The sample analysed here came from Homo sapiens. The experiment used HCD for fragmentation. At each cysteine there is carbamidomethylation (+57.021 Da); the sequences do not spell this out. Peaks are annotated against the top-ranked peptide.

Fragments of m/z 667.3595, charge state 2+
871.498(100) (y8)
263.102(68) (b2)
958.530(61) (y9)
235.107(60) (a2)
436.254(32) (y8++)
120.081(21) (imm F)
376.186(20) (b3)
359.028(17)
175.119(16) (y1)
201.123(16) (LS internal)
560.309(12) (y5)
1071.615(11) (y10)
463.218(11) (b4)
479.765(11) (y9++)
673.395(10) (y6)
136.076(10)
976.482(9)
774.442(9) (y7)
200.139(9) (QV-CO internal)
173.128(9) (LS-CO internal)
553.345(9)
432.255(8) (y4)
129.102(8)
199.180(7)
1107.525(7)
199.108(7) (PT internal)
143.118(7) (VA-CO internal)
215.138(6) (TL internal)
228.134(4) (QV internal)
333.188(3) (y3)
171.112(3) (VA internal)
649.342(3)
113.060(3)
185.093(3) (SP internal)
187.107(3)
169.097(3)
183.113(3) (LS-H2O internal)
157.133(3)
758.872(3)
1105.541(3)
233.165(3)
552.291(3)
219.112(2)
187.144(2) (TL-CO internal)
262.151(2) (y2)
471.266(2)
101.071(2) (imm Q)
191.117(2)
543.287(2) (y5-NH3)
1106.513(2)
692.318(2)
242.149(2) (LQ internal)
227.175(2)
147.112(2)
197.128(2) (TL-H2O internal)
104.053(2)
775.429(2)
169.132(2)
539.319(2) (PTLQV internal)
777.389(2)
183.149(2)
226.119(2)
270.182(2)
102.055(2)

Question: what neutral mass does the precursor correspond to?
1332.704 Da [(m/z − 1.00728) × 2].

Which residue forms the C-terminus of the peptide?
Arginine, written R.

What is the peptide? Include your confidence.
- DFLSPTLQVASR 0.99

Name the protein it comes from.
Bcl-2-like protein 15 (BCL2L15, Q5TBC7), residues 21 to 32.

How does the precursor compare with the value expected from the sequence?
The m/z calculates to 667.3592, so the error is +0.5 ppm.